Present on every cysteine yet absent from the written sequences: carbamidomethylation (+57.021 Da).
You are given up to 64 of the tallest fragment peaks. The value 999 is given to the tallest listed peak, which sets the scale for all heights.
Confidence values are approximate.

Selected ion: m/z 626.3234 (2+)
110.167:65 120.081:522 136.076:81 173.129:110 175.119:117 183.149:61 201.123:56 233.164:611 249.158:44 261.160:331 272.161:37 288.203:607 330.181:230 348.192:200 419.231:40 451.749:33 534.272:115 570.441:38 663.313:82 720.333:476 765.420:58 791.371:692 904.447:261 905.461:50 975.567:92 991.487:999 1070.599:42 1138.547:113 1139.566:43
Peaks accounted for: 120.08 immonium F; 173.13 internal SL-CO; 175.12 y1; 201.12 internal SL; 233.16 a2; 261.16 b2; 272.16 internal SLA; 288.20 y2; 330.18 b3-H2O; 348.19 b3; 419.23 internal FSLA; 534.27 y4; 663.31 y5; 720.33 y6; 791.37 y7; 904.45 y8; 991.49 y9; 1138.55 y10
Leading candidate: IFSLAGEMDIR
Reliability: 99%
Modified residues: none
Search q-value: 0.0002
Termini: one end was not made by the enzyme
Stretches of unproven order: M8-D9

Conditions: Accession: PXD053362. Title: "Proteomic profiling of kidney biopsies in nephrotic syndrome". Sampled organism(s): Homo sapiens. Experimental condition: material: laser-microdissected kidney biopsy tissue (FFPE); clinical group: idiopathic nephrotic syndrome. Digestion enzyme: trypsin. Instrument = Orbitrap Exploris 480; fragmentation = HCD.